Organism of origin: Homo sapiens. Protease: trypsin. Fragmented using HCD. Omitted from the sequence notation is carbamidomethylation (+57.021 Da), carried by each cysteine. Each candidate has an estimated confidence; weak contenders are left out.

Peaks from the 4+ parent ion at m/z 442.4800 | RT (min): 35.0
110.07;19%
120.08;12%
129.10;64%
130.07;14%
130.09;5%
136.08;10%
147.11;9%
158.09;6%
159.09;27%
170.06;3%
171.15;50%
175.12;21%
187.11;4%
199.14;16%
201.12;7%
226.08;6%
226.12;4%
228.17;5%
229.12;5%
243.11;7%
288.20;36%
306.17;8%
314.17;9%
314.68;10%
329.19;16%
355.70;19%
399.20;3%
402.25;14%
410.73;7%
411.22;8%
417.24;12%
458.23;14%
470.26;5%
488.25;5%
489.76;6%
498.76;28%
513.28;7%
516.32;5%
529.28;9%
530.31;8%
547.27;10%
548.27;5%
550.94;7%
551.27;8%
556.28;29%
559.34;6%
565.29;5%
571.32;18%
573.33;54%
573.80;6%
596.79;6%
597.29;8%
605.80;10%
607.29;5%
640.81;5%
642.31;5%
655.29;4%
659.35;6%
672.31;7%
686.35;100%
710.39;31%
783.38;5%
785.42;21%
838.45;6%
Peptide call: VKNQWDGTQHGVELR (0.99)
Modified residues: none | Chemical formula: C76H119N25O24 | Explained intensity: 38% | Backbone bonds with an ion: 10 of 14 | Protein: Utrophin (UTRN, P46939) | Location: 2313-2327 | Measured neutral mass: 1765.891 Da | Stretches of unproven order: V1-K2, N3-W5, G7-T8
Ions assigned: y5 (573.33), y2 (288.20), y6 (710.39), y10(2+) (556.28), y9(2+) (498.76), Imm-W (159.09), y1 (175.12), Imm-H (110.07), y6(2+) (355.70), y3 (417.24), y10-H2O(2+) (547.27), y7-NH3(2+) (411.22), y7-H2O(2+) (410.73), y1-NH3 (158.09), y7 (838.45), y9-H2O(2+) (489.76), y4 (516.32), y11-NH3(2+) (640.81), b2 (228.17)